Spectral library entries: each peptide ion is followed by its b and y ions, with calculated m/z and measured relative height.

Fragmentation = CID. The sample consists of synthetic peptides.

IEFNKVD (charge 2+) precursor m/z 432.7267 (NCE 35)
[134.045,7] = y1
[233.113,5] = y2
[243.134,52] = b2
[361.208,4] = y3
[366.208,13] = b6++
[376.185,5] = y6++
[390.202,5] = b3
[475.251,7] = y4
[504.245,4] = b4
[622.320,100] = y5
[632.340,5] = b5
[731.409,14] = b6
[751.362,11] = y6

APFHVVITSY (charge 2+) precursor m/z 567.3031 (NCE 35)
[182.081,20] = y1
[269.113,51] = y2
[370.161,40] = y3
[433.250,5] = b8++
[453.224,4] = b4
[476.766,25] = b9++
[483.245,23] = y4
[531.785,2] = y9++
[552.293,12] = b5
[582.313,4] = y5
[651.361,41] = b6
[681.382,1] = y6
[764.445,100] = b7
[865.493,56] = b8
[952.525,29] = b9

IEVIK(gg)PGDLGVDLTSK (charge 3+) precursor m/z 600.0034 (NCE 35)
[243.134,19] = b2
[342.202,8] = b3
[416.742,1] = y8++
[448.277,2] = y4
[455.286,11] = b4
[483.766,3] = b8++
[540.308,4] = b9++
[551.293,19] = y11++
[563.304,5] = y5
[568.819,2] = b10++
[662.372,3] = y6
[672.362,23] = y12++
[675.867,1] = b12++
[697.424,10] = b5
[719.393,13] = y7
[728.904,23] = y13++
[778.438,100] = y14++
[826.449,1] = b15++
[832.477,3] = y8
[842.959,13] = y15++
[1101.579,10] = y11

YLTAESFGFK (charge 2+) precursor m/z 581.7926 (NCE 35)
[277.155,24] = b2
[351.203,3] = y3
[378.202,9] = b3
[443.719,3] = y8++
[449.239,2] = b4
[498.271,2] = y4
[714.346,14] = y6
[785.383,16] = y7
[886.430,100] = y8
[999.515,3] = y9
[1016.472,2] = b9

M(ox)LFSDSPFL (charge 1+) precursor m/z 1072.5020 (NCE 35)
[376.223,25] = y3
[408.195,27] = b3
[463.255,22] = y4
[495.227,15] = b4
[578.282,3] = y5
[610.254,21] = b5
[665.314,15] = y6
[697.286,100] = b6
[794.339,17] = b7
[812.383,49] = y7
[925.467,2] = y8
[941.407,62] = b8